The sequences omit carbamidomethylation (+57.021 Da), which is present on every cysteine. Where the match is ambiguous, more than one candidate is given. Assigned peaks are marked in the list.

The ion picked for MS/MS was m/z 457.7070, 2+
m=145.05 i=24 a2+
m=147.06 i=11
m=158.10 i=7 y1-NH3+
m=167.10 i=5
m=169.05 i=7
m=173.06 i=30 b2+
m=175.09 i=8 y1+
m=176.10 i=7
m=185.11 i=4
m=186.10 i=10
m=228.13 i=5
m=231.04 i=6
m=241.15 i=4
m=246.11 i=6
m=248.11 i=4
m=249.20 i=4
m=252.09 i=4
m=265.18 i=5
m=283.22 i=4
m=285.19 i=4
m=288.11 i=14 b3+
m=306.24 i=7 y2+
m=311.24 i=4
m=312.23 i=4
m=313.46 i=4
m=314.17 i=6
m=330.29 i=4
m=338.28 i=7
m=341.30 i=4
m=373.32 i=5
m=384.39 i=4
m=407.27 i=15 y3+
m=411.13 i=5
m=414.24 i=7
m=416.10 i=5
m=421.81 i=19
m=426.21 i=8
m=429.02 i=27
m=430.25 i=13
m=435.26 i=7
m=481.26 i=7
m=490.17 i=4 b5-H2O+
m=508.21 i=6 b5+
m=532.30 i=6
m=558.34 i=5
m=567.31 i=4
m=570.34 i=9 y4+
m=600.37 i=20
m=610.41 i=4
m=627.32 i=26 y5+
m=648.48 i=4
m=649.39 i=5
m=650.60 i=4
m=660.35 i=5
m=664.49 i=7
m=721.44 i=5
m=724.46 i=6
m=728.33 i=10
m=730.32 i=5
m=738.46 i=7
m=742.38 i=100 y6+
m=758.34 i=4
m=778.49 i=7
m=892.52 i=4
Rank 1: TADGYTMR
Certainty: 99%
Mods: none
Calculated monoisotopic mass: 913.3964 Da
Protein: Small ribosomal subunit protein eS1 (CGC20_0740, E9BRS2)
Location: 132-139
Neutral mass: 913.399 Da

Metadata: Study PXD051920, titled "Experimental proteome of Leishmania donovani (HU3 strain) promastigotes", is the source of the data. Sample from Leishmania donovani. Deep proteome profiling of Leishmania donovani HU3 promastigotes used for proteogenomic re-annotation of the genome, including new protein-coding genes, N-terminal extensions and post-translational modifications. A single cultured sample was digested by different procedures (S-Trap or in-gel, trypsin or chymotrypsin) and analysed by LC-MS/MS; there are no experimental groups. Sample details: strain: HU3; material: promastigote cells; time: mid-logarithmic growth phase; medium: RPMI with 10% fetal bovine serum and hemin. Protein digestion was performed with trypsin. The peptides were measured on LTQ Orbitrap Velos. Fragment m/z values are accurate only to about 0.5.